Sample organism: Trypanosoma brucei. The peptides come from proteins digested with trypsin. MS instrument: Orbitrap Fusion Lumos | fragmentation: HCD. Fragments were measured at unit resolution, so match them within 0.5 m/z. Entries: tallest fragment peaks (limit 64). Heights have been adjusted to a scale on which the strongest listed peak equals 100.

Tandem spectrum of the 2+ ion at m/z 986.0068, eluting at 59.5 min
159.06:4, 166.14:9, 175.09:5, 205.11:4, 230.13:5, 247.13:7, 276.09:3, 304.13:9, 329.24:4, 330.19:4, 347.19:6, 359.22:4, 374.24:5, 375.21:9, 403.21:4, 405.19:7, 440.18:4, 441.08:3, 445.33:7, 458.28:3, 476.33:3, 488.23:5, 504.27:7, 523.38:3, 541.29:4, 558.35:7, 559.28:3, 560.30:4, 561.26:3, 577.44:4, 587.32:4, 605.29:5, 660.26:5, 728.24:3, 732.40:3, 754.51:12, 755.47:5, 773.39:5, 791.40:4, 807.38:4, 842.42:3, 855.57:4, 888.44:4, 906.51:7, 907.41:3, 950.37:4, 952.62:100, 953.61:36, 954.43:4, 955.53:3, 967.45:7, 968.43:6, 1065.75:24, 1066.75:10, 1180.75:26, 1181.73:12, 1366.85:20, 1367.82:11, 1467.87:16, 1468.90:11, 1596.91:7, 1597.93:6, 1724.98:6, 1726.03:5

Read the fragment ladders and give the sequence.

Precursor m/z 986.0068, charge 2+, neutral mass 1969.999 Da.

From the C-terminus, the y series, with water plus one proton (19.018) as its origin:
y1 175.09: +156.07 = R
y3 374.24: +199.15 = possibly A + K/Q
y4 445.33: +71.09 = A
y5 558.35: +113.02 = L/I
y7 754.51: +196.16 = possibly P + V
y8 855.57: +101.06 = T
y9 952.62: +97.05 = P
y10 1065.75: +113.13 = L/I
y11 1180.75: +115.00 = D
y12 1366.85: +186.10 = W
y13 1467.87: +101.02 = T
y14 1596.91: +129.04 = E
y ion 1724.98: +128.07 = possibly K/Q, or A + G
Last y -> MH+ (whole peptide): 246.03 = possibly D + M, or F + V, or M(+15.99) + V

Reading from the N-terminal end, the b series starts at a proton (1.007):
b2 247.13: +246.12 = possibly D + M, or F + V, or M(+15.99) + V
b3 304.13: +57.00 = G
b4 375.21: +71.08 = A
b5 504.27: +129.06 = E
b6 605.29: +101.02 = T
b7 791.40: +186.11 = W
b8 906.51: +115.11 = D

Together the steps give [246.12]GAETWDLPT[196.16]LA[199.15]R, with each open stretch written as its mass. I and L are not distinguished.

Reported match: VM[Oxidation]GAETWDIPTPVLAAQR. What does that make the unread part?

VM[Oxidation] weighs 246.104, for the gap of 246.12.
PV weighs 196.121, for the gap of 196.16.
AQ weighs 199.096, for the gap of 199.15.
Total: 1969.993 Da calculated, 1969.999 Da from the precursor.

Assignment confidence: confident, 99%
Peaks accounted for: 159.06 is imm W; 175.09 is y1; 230.13 is b2-NH3; 247.13 is b2; 304.13 is b3; 347.19 is a4; 374.24 is y3; 375.21 is b4; 445.33 is y4; 476.33 is a5; 504.27 is b5; 541.29 is y5-NH3; 558.35 is y5; 559.28 is y5 M+1; 577.44 is a6; 587.32 is b6-H2O; 605.29 is b6; 754.51 is y7; 755.47 is y7 M+1; 773.39 is b7-H2O; 791.40 is b7; 855.57 is y8; 888.44 is b8-H2O; 906.51 is b8; 907.41 is b8 M+1; 952.62 is y9; 953.61 is y9 M+1; 1065.75 is y10; 1066.75 is y10 M+1; 1180.75 is y11; 1181.73 is y11 M+1; 1366.85 is y12; 1367.82 is y12 M+1; 1467.87 is y13; 1468.90 is y13 M+1; 1596.91 is y14; 1724.98 is y16; 1726.03 is y16 M+1